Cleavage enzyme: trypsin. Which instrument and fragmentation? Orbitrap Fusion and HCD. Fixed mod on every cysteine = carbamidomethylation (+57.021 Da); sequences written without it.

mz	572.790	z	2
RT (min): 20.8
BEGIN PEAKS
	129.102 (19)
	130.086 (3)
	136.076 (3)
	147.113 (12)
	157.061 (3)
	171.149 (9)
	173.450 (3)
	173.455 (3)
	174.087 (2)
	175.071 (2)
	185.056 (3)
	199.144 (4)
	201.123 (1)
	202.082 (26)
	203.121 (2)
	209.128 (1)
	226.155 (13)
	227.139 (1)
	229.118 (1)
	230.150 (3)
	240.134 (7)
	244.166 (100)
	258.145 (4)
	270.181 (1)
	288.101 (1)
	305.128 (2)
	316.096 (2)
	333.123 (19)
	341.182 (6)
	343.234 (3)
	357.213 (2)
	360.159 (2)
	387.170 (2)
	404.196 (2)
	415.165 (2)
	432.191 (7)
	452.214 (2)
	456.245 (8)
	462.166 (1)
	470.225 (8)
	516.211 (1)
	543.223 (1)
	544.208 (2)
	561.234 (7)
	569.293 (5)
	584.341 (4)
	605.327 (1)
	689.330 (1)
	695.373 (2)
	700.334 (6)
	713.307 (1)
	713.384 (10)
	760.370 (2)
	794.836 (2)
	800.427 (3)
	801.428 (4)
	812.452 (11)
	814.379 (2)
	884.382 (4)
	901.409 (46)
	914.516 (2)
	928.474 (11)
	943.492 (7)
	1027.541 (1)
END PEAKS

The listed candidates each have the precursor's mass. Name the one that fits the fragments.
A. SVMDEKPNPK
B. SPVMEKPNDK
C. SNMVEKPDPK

Candidate C. How many b and y ions does each candidate match? 3 for A, 1 for B and 13 for C.

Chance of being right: 99%
Peak identities: 129.10 (y1-H2O) | 130.09 (y1-NH3) | 147.11 (y1) | 174.09 (a2) | 185.06 (b2-NH3) | 201.12 (int(VE-CO)) | 202.08 (b2) | 226.16 (y2-H2O) | 227.14 (y2-NH3) | 229.12 (int(VE)) | 230.15 (int(EK-CO)) | 240.13 (int(EK-H2O)) | 244.17 (y2) | 258.15 (int(EK)) | 305.13 (a3) | 316.10 (b3-NH3) | 333.12 (b3) | 341.18 (y3-H2O) | 357.21 (int(VEK)) | 360.16 (int(MVE)) | 404.20 (a4) | 415.17 (b4-NH3) | 432.19 (b4) | 456.25 (y4) | 470.23 (int(EKPD)) | 543.22 (b5-H2O) | 544.21 (b5-NH3) | 561.23 (b5) | 584.34 (y5) | 689.33 (b6) | 695.37 (y6-H2O) | 713.38 (y6) | 812.45 (y7) | 884.38 (b8-NH3) | 901.41 (b8) | 943.49 (y8)